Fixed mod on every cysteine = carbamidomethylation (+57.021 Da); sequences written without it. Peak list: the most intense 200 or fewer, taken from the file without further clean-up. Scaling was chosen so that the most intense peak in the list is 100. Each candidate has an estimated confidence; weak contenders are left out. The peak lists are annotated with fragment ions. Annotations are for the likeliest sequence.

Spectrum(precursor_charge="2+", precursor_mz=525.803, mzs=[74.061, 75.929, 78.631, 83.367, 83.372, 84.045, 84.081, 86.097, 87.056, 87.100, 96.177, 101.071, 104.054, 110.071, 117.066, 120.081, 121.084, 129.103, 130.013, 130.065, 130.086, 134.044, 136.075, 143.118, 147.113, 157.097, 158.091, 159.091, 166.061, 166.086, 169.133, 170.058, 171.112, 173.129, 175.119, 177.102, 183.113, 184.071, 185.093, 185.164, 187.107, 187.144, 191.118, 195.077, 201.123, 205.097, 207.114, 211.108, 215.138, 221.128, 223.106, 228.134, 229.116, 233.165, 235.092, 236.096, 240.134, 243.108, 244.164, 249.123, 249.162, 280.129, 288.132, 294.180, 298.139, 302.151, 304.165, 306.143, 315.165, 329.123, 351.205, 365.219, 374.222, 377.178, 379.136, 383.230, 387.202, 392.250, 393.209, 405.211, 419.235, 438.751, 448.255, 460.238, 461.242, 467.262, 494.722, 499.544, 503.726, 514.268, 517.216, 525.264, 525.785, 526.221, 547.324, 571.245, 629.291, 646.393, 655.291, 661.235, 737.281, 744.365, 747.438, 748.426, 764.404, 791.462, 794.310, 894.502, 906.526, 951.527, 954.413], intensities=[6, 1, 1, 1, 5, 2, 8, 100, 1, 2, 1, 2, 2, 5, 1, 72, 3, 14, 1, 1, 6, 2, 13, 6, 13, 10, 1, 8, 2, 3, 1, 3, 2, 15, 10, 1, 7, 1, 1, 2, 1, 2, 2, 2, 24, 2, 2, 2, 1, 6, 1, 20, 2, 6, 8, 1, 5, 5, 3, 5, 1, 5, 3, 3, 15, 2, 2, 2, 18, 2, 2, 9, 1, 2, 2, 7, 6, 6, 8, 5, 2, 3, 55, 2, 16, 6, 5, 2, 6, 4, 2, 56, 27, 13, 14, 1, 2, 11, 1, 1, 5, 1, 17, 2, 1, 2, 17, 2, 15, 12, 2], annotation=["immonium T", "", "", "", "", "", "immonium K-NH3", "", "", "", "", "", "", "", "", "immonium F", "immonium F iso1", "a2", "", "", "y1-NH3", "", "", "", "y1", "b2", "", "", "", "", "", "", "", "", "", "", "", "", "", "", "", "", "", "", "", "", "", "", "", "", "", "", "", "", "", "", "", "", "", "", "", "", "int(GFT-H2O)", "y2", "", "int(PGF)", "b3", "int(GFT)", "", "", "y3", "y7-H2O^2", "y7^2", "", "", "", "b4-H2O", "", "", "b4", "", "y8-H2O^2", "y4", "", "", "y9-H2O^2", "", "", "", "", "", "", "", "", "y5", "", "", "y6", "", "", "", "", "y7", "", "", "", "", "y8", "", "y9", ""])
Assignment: VGFTVVPGFK
Conf.: firm, 99%
Chemical formula: C52H79N11O12 | Theoretical neutral mass: 1049.5910 Da | Share of listed intensity explained: 34%

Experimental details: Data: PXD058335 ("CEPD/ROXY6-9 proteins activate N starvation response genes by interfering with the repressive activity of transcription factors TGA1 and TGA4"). Sample organism: Arabidopsis thaliana. Roots labeled with 150 µM biotin for 1 h; streptavidin bead enrichment of biotinylated proteins, SDS-PAGE in-gel trypsin digest, C18 StageTip cleanup; nanoLC-MS/MS on Q Exactive HF, DDA top10 HCD. Sample conditions: strain: Col-0; material: root; treatment: biotin 150 µM, 1 h; extract: streptavidin pull-down of biotinylated proteins. Enzymatic digestion was performed using trypsin. The mass spectrometer used for acquisition was Q Exactive HF. Fragment peaks have been charge-reduced to 1+ wherever their charge could be determined.